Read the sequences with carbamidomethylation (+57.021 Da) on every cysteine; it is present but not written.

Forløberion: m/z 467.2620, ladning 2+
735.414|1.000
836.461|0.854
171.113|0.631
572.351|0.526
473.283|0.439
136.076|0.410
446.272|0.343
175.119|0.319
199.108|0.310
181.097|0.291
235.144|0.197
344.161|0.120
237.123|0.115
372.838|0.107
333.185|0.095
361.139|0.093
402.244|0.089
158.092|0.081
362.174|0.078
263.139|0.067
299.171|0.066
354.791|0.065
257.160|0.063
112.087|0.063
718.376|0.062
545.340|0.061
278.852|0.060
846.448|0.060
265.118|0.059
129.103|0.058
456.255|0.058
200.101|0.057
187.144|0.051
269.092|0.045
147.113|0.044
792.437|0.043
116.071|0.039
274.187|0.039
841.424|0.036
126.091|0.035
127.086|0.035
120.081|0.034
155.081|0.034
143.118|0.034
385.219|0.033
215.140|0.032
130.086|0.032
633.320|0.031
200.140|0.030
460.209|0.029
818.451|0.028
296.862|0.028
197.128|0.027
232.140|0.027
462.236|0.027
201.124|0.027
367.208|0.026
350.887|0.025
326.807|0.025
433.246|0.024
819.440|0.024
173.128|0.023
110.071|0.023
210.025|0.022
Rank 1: PTYVAQVR
Chance of being right: 0.99
PTMs: none
Error: +1.6 ppm
Backbone bonds with an ion: 7 of 7
Residues whose order the peaks leave open: none
Assigned peaks: [(175.119, "y1"), (274.187, "y2"), (402.244, "y3"), (473.283, "y4"), (572.351, "y5"), (735.414, "y6"), (836.461, "y7"), (199.108, "b2"), (362.174, "b3"), (158.092, "y1-NH3"), (257.160, "y2-NH3"), (385.219, "y3-NH3"), (456.255, "y4-NH3"), (818.451, "y7-H2O"), (819.440, "y7-NH3"), (181.097, "b2-H2O"), (344.161, "b3-H2O"), (171.113, "a2"), (200.101, "int(AQ)"), (235.144, "int(YV-CO)"), (237.123, "int(TY-CO)"), (263.139, "int(YV)"), (265.118, "int(TY)"), (299.171, "int(VAQ)"), (462.236, "int(YVAQ)"), (112.087, "imm(R-NH3)"), (136.076, "imm(Y)")]

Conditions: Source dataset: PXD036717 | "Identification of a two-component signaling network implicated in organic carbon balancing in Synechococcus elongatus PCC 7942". The specimen is from Synechococcus elongatus PCC 7942 = FACHB-805. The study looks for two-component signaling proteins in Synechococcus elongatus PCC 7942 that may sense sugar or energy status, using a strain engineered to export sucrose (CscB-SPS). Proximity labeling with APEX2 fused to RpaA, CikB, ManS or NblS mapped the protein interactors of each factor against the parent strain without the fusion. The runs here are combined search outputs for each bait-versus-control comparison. Sample conditions: strain: PCC 7942; material: cells; genotype: sucrose export strain (CscB-SPS); extract: streptavidin-enriched biotinylated proteins; comparison: ManS-APEX2 bait versus parent strain without fusion. Protease for the digest: trypsin. Analysis was carried out on Q Exactive. Note that fragments of known charge are reported as if singly charged.